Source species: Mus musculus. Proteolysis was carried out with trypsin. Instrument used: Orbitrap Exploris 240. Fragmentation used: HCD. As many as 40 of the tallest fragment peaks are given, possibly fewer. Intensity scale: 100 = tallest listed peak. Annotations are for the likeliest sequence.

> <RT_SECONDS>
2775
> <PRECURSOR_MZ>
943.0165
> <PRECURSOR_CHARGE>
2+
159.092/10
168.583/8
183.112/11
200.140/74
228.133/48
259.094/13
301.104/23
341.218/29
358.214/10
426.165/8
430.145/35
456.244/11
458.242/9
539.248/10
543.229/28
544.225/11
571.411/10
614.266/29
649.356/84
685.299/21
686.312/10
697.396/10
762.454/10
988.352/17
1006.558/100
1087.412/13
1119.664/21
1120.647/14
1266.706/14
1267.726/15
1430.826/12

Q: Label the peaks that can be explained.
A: y5 at 649.356 | y8 at 1006.558 | y10 at 1266.706 | b2 at 228.133 | b3 at 341.218 | b4 at 456.244 | a2 at 200.140 | int FIP at 358.214 | int DYF at 426.165 | int IDYF at 539.248

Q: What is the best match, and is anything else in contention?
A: NLIDYFIPFLPLEYK, probable

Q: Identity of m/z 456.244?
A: Ion b4 is the peak at m/z 456.244: the first 4 residues (NLID), charge 1+.

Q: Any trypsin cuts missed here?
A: Missed cleavages: none.

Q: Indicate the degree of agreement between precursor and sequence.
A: theoretical_mz=943.0109; error=+5.9 ppm.

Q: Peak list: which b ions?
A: b2, b3 and b4.